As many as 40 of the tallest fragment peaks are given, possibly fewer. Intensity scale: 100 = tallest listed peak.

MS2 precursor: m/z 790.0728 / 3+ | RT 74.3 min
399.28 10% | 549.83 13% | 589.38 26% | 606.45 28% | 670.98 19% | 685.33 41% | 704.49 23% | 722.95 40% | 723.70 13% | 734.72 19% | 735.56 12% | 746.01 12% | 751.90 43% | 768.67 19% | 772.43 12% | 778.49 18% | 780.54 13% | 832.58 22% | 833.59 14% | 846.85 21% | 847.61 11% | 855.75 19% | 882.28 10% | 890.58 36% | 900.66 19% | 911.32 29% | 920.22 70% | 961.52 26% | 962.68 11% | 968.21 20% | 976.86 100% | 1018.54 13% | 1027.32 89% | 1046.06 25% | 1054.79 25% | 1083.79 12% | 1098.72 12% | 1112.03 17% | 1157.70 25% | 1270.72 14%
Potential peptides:
- DSLTLEQIKELHEQDSLQNK - 0.99
PTMs: none | Chemical formula: C100H166N28O38 | Calculated monoisotopic mass: 2367.1918 Da | Precursor error: +2.0 ppm | Explained intensity: 74% | Cleavages seen: 16 of 19 | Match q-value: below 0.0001 | From protein: tRNA pseudouridine synthase B (truB, A6QGH0) | Location: 211-230 | Observed mass: 2367.197 Da
Fragment ions: 399.28 [b4-H2O+], 589.38 [y5+], 606.45 [y10++], 670.98 [y11++], 685.33 [y17+++], 704.49 [y6+], 722.95 [y18+++], 751.90 [y19+++], 832.58 [y7+], 833.59 [y7+ iso1], 855.75 [y14++], 890.58 [b15++], 900.66 [b8+], 920.22 [y15++], 961.52 [y8+], 962.68 [y8+ iso1], 976.86 [y16++], 1027.32 [y17++], 1054.79 [b18++], 1083.79 [y18++], 1098.72 [y9+], 1112.03 [b19++], 1157.70 [b10+], 1270.72 [b11+]

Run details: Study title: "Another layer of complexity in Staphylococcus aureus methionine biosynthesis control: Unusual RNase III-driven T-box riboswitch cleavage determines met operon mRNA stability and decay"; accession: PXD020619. Sample: Staphylococcus aureus subsp. aureus str. Newman. Experimental condition: strain: Newman; material: cells; medium: chemically defined medium without methionine; treatment: methionine addition after methionine deprivation; dose: 10 mM methionine; time: 240 min after methionine addition; method: Orbitrap Elite, label-free. Enzyme used for proteolysis: trypsin. The spectra were recorded with CID fragmentation. Fragment m/z values are accurate only to about 0.5.